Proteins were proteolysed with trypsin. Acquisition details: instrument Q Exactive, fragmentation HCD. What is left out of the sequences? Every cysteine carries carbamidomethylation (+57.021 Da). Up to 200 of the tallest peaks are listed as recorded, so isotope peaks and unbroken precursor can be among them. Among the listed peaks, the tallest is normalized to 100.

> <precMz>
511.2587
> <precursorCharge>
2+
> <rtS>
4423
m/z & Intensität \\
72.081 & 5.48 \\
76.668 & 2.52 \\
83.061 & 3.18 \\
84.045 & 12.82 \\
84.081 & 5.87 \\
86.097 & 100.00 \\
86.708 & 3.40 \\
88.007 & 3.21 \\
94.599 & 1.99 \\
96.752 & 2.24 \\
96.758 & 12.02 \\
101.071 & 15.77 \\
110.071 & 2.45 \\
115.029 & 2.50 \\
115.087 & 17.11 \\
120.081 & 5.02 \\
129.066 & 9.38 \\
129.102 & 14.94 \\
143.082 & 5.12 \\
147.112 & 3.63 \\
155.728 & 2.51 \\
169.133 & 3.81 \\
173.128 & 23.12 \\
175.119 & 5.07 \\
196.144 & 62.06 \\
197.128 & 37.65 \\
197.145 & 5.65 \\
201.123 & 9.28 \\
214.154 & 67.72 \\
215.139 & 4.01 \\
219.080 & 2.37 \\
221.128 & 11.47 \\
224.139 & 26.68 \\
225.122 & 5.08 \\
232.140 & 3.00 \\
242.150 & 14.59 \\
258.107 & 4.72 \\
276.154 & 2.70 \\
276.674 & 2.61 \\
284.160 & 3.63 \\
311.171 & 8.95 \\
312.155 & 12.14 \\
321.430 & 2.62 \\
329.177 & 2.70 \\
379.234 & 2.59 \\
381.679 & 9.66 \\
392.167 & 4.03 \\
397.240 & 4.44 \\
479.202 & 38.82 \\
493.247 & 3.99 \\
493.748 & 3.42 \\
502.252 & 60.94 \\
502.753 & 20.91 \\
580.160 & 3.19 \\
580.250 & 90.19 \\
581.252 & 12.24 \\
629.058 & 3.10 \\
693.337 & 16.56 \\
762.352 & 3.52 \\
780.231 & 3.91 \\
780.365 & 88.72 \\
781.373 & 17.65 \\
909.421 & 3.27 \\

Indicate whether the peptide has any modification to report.
No reportable modification.

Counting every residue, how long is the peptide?
The peptide is 9 residues long.

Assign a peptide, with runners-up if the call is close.
QISLTSCGR, confident, 99%

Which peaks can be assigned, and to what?
84.045 imm Q-NH3; 86.097 imm L/I; 101.071 a1+; 173.128 int(IS-CO); 175.119 y1+; 197.128 int(LT-H2O); 201.123 int(IS); 214.154 a2+; 215.139 int(LT); 224.139 b2-H2O+; 225.122 b2-NH3+; 232.140 y2+; 242.150 b2+; 311.171 b3-H2O+; 312.155 b3-NH3+; 329.177 b3+; 381.679 y7-H2O++; 392.167 y3+; 479.202 y4+; 502.252 prec-H2O++; 502.753 prec-H2O++ M+1; 580.250 y5+; 581.252 y5+ M+1; 693.337 y6+; 762.352 y7-H2O+; 780.365 y7+; 781.373 y7+ M+1

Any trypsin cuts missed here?
No site was missed.

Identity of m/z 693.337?
The ion y6+ gives the peak at m/z 693.337; it corresponds to the last 6 residues (LTSCGR), charge 1+.